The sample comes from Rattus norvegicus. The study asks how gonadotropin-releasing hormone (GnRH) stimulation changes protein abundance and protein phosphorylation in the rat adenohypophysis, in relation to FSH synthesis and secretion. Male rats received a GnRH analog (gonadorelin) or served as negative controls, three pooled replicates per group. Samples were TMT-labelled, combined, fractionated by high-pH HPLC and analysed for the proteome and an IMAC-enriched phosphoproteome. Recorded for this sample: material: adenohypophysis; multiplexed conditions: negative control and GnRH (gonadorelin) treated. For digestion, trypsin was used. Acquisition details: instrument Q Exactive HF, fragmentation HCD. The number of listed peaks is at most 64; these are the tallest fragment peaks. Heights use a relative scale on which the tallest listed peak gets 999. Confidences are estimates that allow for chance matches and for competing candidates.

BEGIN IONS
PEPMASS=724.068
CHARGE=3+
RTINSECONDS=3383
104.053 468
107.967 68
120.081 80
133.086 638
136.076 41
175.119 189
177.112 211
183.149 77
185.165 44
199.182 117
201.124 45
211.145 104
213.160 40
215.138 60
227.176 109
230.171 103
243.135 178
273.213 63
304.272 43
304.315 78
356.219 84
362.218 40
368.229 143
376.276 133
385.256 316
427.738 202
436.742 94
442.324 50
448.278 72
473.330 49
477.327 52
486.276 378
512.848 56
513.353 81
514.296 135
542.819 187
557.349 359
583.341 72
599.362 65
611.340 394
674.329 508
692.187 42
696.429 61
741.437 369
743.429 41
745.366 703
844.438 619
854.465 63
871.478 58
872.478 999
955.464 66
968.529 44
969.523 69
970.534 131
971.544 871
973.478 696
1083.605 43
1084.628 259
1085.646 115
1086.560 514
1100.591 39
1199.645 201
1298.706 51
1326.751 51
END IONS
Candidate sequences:
  [+229.1629]-VLDPSMVILEVAC[+57.0215]EPIR - confident
Modifications: a TMT 6/10/11-plex tag on the N-terminus and carbamidomethylation on C13 | Elemental formula: C93[13C]4H165N22[15N]O28S2 | Cleavages seen: 13 of 16 | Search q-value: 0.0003 | Observed mass: 2169.182 Da
Peak identities: y1 175.119 | y3 385.256 | y4 514.296 | y5 674.329 | y6 745.366 | y7 844.438 | y8 973.478 | y9 1086.560 | y10 1199.645 | y11 1298.706 | b2 442.324 | b3 557.349 | b5 741.437 | b6 872.478 | b7 971.544 | b8 1084.628 | b10 1326.751 | y3-NH3 368.229 | y8-H2O 955.464 | b6-H2O 854.465 | int. PI-CO 183.149 | int. VI-CO 185.165 | int. IL-CO 199.182 | int. PI 211.145 | int. VI 213.160 | int. LE-CO 215.138 | int. IL 227.176 | int. LE 243.135 | int. ILE 356.219 | immonium M 104.053 | whole tag 230.171